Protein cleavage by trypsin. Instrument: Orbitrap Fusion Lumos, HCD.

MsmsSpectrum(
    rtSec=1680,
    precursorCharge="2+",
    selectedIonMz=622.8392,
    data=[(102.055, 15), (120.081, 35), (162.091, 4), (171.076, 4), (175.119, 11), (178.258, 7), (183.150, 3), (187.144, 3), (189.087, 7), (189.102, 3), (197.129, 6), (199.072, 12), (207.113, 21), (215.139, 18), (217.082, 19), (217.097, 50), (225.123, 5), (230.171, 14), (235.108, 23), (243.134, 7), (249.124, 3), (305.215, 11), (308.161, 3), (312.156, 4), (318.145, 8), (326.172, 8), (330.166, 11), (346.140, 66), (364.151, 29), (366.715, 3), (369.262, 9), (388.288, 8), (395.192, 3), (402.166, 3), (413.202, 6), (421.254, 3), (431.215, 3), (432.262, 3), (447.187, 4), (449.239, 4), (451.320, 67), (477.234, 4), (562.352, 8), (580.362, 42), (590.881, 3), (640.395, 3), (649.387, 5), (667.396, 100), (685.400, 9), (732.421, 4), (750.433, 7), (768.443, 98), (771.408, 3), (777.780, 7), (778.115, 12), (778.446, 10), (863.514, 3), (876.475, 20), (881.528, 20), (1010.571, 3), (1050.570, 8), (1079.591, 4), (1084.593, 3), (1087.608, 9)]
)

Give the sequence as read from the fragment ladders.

For the precursor at m/z 622.8392 in charge state 2+, the neutral mass is 1243.664 Da.

Reading the y ions from the C-terminus, with water plus a proton (19.018) as the start:
y1 451.320: +432.302 = K(+304.21)
y2 580.362: +129.042 = E
y3 667.396: +87.034 = S
y4 768.443: +101.047 = T
y5 881.528: +113.085 = L/I
y6 1010.571: +129.043 = E
Going from the last y ion to the whole peptide (MH+): 234.10 = a gap (could be A + Y, or F + S, or H + P, in either order)

b series, N-terminal end first, starting from the mass of a proton (1.007):
b2 235.108: +234.101 = a gap (could be A + Y, or F + S, or H + P, in either order)
b3 364.151: +129.043 = E
b4 477.234: +113.083 = L/I

Sequence with mass gaps: [gap 234.101]ELTSEK[TMTpro]. Mass does not tell L from I, so L stands for either.

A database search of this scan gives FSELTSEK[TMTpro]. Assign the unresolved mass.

234.101 Da is FS, whose residues add up to 234.100.
Peptide mass: 1243.662 Da (calculated).

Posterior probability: 0.99
Fragment ions: 451.320 is y1+, 580.362 is y2+, 667.396 is y3+, 768.443 is y4+, 881.528 is y5+, 1010.571 is y6+, 235.108 is b2+, 364.151 is b3+, 477.234 is b4+, 562.352 is y2-H2O+, 649.387 is y3-H2O+, 750.433 is y4-H2O+, 863.514 is y5-H2O+, 432.262 is y5-H2O++, 1079.591 is y7-H2O+, 217.097 is b2-H2O+, 346.140 is b3-H2O+, 207.113 is a2+, 449.239 is a4+, 171.076 is internal TS-H2O, 187.144 is internal LT-CO, 189.087 is internal TS, 197.129 is internal LT-H2O, 199.072 is internal SE-H2O, 215.139 is internal LT, 217.082 is internal SE, 225.123 is internal EL-H2O, 243.134 is internal EL, 312.156 is internal SEL-H2O, 330.166 is internal SEL, 431.215 is internal SELT, 102.055 is imm(E), 120.081 is imm(F), 305.215 is cleaved tag